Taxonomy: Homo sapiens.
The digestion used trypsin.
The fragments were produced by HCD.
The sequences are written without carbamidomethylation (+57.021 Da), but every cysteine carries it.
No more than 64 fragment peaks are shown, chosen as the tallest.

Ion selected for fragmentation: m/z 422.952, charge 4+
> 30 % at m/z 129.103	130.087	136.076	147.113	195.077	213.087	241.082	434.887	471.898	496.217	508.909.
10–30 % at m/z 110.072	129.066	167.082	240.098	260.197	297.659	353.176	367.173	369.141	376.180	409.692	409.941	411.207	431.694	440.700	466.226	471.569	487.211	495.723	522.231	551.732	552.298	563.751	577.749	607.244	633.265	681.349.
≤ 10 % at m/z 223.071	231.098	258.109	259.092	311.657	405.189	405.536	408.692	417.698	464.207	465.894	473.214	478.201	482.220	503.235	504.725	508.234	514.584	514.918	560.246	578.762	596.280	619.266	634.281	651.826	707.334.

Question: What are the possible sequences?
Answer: EEQAQREHEEYLK
Confidence: near certain
Not ruled out: none

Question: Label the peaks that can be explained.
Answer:
H immonium: 110.07
y1-18: 129.10
y1-17: 130.09
Y immonium: 136.08
y1: 147.11
a2: 231.10
b2-18: 241.08
b2: 259.09
y2: 260.20
b3-18: 369.14
y9(3+): 411.21
y10(3+): 434.89
b8-18(2+): 495.72
b8-17(2+): 496.22
b8(2+): 504.73
y4: 552.30
b9-18(2+): 560.25
y10(2+): 651.83
y5: 681.35

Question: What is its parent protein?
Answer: DDRGK domain-containing protein 1 (DDRGK1, Q96HY6), residues 179 to 191.

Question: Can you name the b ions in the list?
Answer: b2 and b8.

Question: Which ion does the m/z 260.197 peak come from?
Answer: The signal at m/z 260.197 is annotated y2: the last 2 residues (LK), charge 1+.